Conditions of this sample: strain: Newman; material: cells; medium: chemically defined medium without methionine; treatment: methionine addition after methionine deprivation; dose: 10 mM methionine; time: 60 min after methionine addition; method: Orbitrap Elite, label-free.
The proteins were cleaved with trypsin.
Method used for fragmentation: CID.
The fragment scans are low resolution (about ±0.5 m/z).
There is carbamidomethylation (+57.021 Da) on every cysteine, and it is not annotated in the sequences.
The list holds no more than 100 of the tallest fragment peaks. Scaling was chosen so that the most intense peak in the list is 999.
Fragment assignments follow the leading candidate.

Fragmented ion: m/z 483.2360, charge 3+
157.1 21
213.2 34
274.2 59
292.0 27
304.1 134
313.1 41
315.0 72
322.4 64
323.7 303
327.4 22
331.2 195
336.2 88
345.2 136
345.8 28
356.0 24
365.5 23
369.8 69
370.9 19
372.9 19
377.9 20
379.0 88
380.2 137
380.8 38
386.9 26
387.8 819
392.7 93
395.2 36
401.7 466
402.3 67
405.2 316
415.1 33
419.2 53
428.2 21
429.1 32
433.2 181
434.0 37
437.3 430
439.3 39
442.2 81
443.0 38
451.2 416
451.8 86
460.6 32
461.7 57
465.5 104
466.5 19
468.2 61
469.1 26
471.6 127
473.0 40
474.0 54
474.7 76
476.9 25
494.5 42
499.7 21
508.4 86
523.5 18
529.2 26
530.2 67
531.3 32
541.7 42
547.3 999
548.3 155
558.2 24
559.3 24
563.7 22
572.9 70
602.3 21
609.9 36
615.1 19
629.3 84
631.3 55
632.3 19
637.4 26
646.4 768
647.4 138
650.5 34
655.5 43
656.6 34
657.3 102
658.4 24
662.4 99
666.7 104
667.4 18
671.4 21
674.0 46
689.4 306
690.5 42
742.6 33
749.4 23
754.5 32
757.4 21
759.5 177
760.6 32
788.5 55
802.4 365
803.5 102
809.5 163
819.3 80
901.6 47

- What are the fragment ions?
  y2 304.1, y3 433.2, y4 547.3, y5 646.4, y5^2 323.7, y6 759.5, y6^2 380.2, b6 689.4, b6^2 345.2, b7 802.4, b7^2 401.7, b8 901.6, b8^2 451.2, b9^2 508.4, y1-18 157.1, b5-18 558.2, b6-18^2 336.2, b7-18^2 392.7, b8-18^2 442.2, y5 13C 647.4, b6 13C 690.5, y6 13C 760.6, b7 13C 803.5

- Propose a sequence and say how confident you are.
  FGHM[Oxidation]SLIVNEER (0.99)

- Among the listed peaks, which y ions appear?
  y2, y3, y4, y5 and y6.

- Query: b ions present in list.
  b6, b7, b8 and b9.

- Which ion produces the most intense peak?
  m/z 547.3 is identified as y4, representing the last 4 residues (NEER), charge 1+.

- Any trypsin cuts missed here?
  None were missed.